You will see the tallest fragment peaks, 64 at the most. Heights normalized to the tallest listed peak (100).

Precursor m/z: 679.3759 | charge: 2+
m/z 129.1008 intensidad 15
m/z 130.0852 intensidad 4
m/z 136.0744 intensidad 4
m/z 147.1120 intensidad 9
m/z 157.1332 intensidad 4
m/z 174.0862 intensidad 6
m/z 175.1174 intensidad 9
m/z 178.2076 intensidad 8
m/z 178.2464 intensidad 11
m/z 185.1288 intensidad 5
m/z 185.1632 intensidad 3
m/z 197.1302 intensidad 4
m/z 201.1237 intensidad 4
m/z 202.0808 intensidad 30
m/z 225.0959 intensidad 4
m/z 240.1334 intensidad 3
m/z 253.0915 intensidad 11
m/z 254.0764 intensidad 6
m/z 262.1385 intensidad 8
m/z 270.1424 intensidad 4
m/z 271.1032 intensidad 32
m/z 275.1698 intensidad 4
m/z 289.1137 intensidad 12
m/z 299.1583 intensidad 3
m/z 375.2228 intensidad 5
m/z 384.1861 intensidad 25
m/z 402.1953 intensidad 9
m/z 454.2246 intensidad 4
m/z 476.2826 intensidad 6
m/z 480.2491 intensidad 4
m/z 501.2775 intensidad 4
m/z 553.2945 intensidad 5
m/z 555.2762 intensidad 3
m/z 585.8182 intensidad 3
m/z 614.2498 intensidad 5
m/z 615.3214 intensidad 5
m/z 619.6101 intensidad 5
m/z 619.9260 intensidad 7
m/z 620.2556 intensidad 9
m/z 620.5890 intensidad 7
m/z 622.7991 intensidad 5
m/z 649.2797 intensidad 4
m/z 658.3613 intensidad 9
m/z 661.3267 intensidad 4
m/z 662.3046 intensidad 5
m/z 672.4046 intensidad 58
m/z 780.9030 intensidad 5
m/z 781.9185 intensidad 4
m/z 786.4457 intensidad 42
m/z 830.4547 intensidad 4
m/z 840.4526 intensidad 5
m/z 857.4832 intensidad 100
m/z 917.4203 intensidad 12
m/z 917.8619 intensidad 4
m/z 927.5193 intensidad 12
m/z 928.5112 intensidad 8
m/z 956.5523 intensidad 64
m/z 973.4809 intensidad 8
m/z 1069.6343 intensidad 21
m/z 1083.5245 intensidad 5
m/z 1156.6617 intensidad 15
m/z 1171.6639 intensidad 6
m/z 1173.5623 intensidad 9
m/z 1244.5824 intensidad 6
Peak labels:
y_1 +R: 175.1174
y_4 +STI: 476.2826
y_6 +PV: 672.4046
y_7 +N: 786.4457
y_8 +A: 857.4832
y_9 +V: 956.5523
y_10 +L: 1069.6343
y_11 +S: 1156.6617
b_2 +NS: 202.0808
b_3 +S: 289.1137
b_4 +L: 402.1953
y_8-NH3: 840.4526
b_3-H2O: 271.1032
b_4-H2O: 384.1861
b_6-NH3: 555.2762
a_2: 174.0862
PV internal: 197.1302
SL internal: 201.1237
Shortlist:
* NSSLVANPVSTIR | 99%
Molecular formula: C57H100N18O20 | Calculated mass: 1356.7361 Da | Precursor error: +0.8 ppm | Cleavages seen: 8 of 12 | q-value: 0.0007 | Source protein: Uncharacterized protein (I4F81_000062, A0ACC3BHT7) | Position in protein: 388-400 | Neutral mass: 1356.737 Da

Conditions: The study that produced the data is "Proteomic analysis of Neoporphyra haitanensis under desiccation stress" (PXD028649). Sampled organism(s): Pyropia haitanensis. Experimental condition: material: thalli; treatment: desiccation to 5% relative water content. Protease: trypsin. Spectra from Orbitrap Fusion Lumos, fragmentation method HCD.